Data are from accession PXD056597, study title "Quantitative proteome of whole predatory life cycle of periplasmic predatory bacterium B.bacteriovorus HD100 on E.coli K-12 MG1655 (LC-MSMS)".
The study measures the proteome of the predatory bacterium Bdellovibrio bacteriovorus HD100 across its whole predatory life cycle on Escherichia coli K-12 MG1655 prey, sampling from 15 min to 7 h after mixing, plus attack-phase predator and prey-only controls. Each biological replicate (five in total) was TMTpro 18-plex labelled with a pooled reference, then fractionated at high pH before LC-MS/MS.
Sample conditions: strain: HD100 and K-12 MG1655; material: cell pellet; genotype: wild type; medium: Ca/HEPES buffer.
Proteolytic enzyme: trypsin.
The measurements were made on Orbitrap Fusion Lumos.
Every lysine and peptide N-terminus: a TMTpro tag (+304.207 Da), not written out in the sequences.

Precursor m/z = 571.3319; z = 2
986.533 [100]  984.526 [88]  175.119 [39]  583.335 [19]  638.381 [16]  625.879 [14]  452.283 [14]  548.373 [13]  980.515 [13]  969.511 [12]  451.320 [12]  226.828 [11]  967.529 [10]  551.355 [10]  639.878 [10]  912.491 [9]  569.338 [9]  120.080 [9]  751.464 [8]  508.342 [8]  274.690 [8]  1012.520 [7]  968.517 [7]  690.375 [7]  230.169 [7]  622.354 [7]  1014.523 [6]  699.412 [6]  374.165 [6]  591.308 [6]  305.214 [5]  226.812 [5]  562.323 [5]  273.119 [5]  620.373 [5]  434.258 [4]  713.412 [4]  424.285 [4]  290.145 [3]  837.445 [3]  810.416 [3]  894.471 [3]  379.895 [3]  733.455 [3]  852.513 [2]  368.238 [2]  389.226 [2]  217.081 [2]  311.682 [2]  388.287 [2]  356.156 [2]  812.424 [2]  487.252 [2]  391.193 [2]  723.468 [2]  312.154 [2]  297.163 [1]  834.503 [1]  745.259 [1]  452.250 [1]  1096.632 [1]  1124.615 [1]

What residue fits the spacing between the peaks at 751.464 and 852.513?
Here the gap is 101.049, a match for threonine (T) with its residue mass of 101.048.

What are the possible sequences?
FVSLTDR (0.99)

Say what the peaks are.
| m/z | ion |
|---|---|
| 175.119 | y(1) |
| 638.381 | b(3) |
| 452.283 | b(1) |
| 551.355 | b(2) |
| 120.080 | imm F |
| 751.464 | b(4) |
| 690.375 | y(6) |
| 374.165 | y(3)-NH3 |
| 591.308 | y(5) |
| 305.214 | cleaved tag |
| 562.323 | precursor-H2O++ |
| 273.119 | y(2)-NH3 |
| 620.373 | b(3)-H2O |
| 424.285 | a(1) |
| 290.145 | y(2) |
| 733.455 | b(4)-H2O |
| 852.513 | b(5) |
| 487.252 | y(4)-NH3 |
| 391.193 | y(3) |
| 723.468 | a(4) |
| 834.503 | b(5)-H2O |

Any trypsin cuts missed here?
None present.

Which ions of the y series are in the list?
y1, y2, y3, y5 and y6.

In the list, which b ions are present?
b1, b2, b3, b4 and b5.

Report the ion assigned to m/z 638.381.
Ion b(3) is the peak at m/z 638.381: the first 3 residues (FVS), charge 1+.